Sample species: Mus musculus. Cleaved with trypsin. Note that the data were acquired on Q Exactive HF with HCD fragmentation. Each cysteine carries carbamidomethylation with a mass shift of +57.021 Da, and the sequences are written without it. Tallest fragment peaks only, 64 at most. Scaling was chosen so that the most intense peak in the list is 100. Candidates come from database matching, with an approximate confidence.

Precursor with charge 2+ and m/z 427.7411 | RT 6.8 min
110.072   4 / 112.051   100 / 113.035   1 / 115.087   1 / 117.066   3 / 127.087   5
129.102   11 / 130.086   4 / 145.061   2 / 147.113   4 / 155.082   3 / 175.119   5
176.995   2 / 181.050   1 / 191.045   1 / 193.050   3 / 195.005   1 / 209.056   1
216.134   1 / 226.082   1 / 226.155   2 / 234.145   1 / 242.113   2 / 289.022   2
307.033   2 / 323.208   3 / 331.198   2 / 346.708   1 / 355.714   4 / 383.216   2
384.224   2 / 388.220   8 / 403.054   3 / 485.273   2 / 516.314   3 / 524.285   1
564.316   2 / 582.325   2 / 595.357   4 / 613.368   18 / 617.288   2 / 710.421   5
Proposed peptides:
#1 SGPPKGPSK [99%]
Modified residues: none
Matched intensity: 36%
Cleavages seen: 8 of 8
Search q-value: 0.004
Source protein: Cysteine-rich protein 2 (Crip2, Q9DCT8)
Residues: 104-112
Peptide ends: one end was not made by the enzyme
Peaks accounted for: 613.37 y6; 129.10 y1-H2O; 388.22 y4; 710.42 y7; 355.71 y7 2+; 130.09 y1-NH3; 147.11 y1; 595.36 y6-H2O; 323.21 internal-PPK; 516.31 y5; 117.07 a2; 331.20 y3; 145.06 b2; 242.11 b3; 384.22 y8 2+; 564.32 internal-PPKGPS; 524.29 b6; 346.71 y7-H2O 2+; 234.15 y2; 216.13 y2-H2O